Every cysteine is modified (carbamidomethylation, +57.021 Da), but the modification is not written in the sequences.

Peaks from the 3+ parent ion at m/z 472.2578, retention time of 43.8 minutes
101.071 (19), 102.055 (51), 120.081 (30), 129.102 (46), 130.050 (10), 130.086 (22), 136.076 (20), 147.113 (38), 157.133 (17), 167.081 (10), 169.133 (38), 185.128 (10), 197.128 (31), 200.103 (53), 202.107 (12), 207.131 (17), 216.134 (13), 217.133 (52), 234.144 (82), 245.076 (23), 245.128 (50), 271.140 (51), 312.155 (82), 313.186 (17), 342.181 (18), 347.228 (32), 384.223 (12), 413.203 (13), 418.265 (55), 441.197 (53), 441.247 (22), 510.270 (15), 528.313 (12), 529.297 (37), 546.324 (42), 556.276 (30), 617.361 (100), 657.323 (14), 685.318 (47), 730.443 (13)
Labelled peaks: 147.11 is y1; 234.14 is y2; 347.23 is y3; 418.27 is y4; 546.32 is y5; 617.36 is y6; 730.44 is y7; 245.13 is b2; 342.18 is b3; 441.25 is b4; 556.28 is b5; 685.32 is b6; 129.10 is y1-H2O; 130.09 is y1-NH3; 216.13 is y2-H2O; 528.31 is y5-H2O; 529.30 is y5-NH3; 217.13 is a2; 657.32 is a6; 157.13 is internal LA-CO; 169.13 is internal PV-CO; 185.13 is internal LA; 197.13 is internal PV; 200.10 is internal AQ; 245.08 is internal DE; 271.14 is internal AQA; 312.16 is internal PVD; 313.19 is internal LAQ; 384.22 is internal LAQA; 441.20 is internal PVDE; 101.07 is Q immonium; 102.06 is E immonium; 120.08 is F immonium
Best candidate: PFPVDELAQALSK (confident, 99%)
Molecular formula: C65H103N15O20 | Calculated mass: 1413.7504 Da | Explained intensity: 93% | Taxon: Acetivibrio thermocellus

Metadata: Sample details: organism: SEM1b microbial consortium (Ruminiclostridium thermocellum, Coprothermobacter proteolyticus, Methanothermobacter thermautotrophicus and others); material: cells from culture; medium: spruce cellulose medium; time: 18 h. Cleavage enzyme: trypsin. Data were collected with HCD fragmentation on Q Exactive.